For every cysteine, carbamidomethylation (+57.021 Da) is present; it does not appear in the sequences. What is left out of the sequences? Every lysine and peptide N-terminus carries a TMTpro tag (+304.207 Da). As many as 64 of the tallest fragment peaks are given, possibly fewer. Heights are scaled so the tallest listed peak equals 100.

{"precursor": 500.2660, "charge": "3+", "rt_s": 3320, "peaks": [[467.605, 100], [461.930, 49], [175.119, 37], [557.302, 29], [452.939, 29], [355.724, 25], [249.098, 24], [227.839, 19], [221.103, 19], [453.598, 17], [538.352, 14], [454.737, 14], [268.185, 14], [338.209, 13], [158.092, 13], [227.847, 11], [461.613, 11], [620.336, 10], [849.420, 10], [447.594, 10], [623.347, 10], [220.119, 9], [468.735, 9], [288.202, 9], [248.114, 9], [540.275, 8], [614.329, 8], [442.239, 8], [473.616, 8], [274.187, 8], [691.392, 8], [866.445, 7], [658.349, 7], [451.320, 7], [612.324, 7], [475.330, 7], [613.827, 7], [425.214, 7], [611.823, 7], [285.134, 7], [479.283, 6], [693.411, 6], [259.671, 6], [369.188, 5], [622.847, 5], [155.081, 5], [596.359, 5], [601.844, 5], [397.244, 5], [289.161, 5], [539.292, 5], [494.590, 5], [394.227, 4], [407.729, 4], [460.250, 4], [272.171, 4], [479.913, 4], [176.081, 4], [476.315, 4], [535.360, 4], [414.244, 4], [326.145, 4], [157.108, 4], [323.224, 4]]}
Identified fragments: {"157.108": "y1-H2O", "158.092": "y1-NH3", "175.119": "y1", "259.671": "b2²⁺", "407.729": "y7²⁺", "442.239": "y4-H2O", "460.250": "y4", "467.605": "parent-H3PO4³⁺", "494.590": "parent-NH3³⁺", "539.292": "y5-H2O", "540.275": "y5-NH3", "557.302": "y5", "658.349": "y6"}
Possible sequences:
- GRS[Phospho]RTPPTSR (more likely than not)
- GRSRT[Phospho]PPTSR (less likely)
Localization is not certain.

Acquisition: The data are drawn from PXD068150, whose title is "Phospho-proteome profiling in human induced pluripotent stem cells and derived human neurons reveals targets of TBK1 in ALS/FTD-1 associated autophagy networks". The sample was prepared from Homo sapiens. Sample details: method: TMTpro 18-plex, Orbitrap HCD MS2. Cleaved with trypsin. The data were collected using HCD fragmentation.